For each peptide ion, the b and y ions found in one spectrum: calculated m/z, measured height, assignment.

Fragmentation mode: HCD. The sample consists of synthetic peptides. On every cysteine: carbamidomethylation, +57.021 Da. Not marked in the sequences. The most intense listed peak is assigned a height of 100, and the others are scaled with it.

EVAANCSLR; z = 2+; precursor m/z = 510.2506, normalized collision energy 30
175.119 10 y1
229.118 20 b2
268.136 1 y4²⁺
288.203 4 y2
300.155 4 b3
325.158 6 y5²⁺
360.677 3 y6²⁺
371.193 1 b4
375.235 12 y3
396.195 5 y7²⁺
535.266 28 y4
649.309 64 y5
720.346 46 y6
791.383 100 y7
890.451 2 y8

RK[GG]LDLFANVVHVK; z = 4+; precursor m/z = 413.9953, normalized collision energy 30
147.113 22 y1
192.124 11 y3²⁺
200.127 3 b2²⁺
241.658 6 y4²⁺
246.181 28 y2
256.669 5 b3²⁺
291.192 7 y5²⁺
305.180 15 y8³⁺
314.182 13 b4²⁺
342.875 3 y9³⁺
348.214 32 y6²⁺
370.724 12 b5²⁺
383.240 89 y3
383.732 36 y7²⁺
391.224 2 b9³⁺
399.246 13 b2
444.259 9 b6²⁺
457.266 38 y8²⁺
479.777 15 b7²⁺
482.309 100 y4
512.330 18 b3
513.808 5 y9²⁺
536.799 4 b8²⁺
581.377 51 y5
627.357 99 b4
695.420 80 y6
740.441 36 b5
766.457 69 y7
887.510 5 b6
913.525 17 y8
958.547 6 b7
1072.590 3 b8

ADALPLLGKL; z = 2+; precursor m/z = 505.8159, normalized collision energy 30
132.102 1 y1
187.071 18 b2
258.108 77 b3
260.197 4 y2
317.218 13 y3
320.723 15 y6²⁺
371.193 7 b4
377.265 2 y7²⁺
430.302 11 y4
543.386 3 y5
581.329 2 b6
640.439 100 y6
694.413 1 b7
753.523 8 y7
824.560 12 y8
939.587 2 y9

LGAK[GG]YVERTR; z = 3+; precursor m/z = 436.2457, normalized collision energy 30
171.113 4 b2
175.119 2 y1
412.225 5 y6²⁺
432.268 1 y3
533.294 7 y7²⁺
568.812 32 y8²⁺
597.323 100 y9²⁺

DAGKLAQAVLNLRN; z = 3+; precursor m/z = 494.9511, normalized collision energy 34
133.061 5 y1
187.071 15 b2
244.093 1 b3
289.162 5 y2
315.190 5 y5²⁺
342.687 13 b7²⁺
364.724 1 y6²⁺
372.188 4 b4
378.206 11 b8²⁺
402.246 18 y3
485.272 5 b5
516.289 66 y4
556.309 11 b6
629.373 100 y5
648.891 7 y12²⁺
684.367 16 b7
728.441 19 y6
755.405 35 b8
799.478 12 y7
854.473 8 b9
927.537 2 y8
998.574 2 y9

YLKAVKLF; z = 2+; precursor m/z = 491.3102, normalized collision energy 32
166.086 100 y1
277.155 27 b2
279.170 39 y2
353.237 58 y6²⁺
405.250 12 b3
407.265 50 y3
408.771 25 b7²⁺
409.779 18 y7²⁺
476.287 44 b4
506.334 19 y4
575.355 34 b5
577.371 38 y5
703.450 16 b6
705.466 97 y6
816.534 13 b7
818.550 15 y7

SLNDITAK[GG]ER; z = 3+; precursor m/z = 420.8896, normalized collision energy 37
175.119 41 y1
201.123 43 b2
304.162 26 y2
315.166 5 b3
416.238 3 y6²⁺
430.193 11 b4
546.299 31 y3
617.337 61 y4
718.384 100 y5
831.468 23 y6
946.495 10 y7

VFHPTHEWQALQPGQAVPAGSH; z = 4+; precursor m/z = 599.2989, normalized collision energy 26
156.077 21 y1
234.614 20 y5²⁺
243.109 4 y2
284.148 5 y6²⁺
300.130 7 y3
371.167 7 y4
384.203 9 b3
460.733 15 y10²⁺
468.220 100 y5
492.246 3 b12³⁺
543.604 3 b14³⁺
567.289 12 y6
581.775 13 b9²⁺
586.290 3 b15³⁺
609.969 16 b16³⁺
617.294 52 b10²⁺
638.326 15 y7
673.836 25 b11²⁺
675.343 1 b18³⁺
737.865 65 b12²⁺
766.384 3 y8
814.902 7 b14²⁺
823.406 4 y9
848.405 1 b7
878.931 8 b15²⁺
914.450 15 b16²⁺
920.458 4 y10
1034.484 1 b8
1162.543 3 b9
1233.580 1 b10
1346.664 3 b11
1474.723 5 b12

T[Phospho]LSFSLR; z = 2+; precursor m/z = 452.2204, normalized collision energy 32
175.119 21 y1
288.203 12 y2
295.105 3 b2
361.713 1 y6²⁺
375.235 100 y3
522.303 39 y4
609.336 60 y5
722.420 16 y6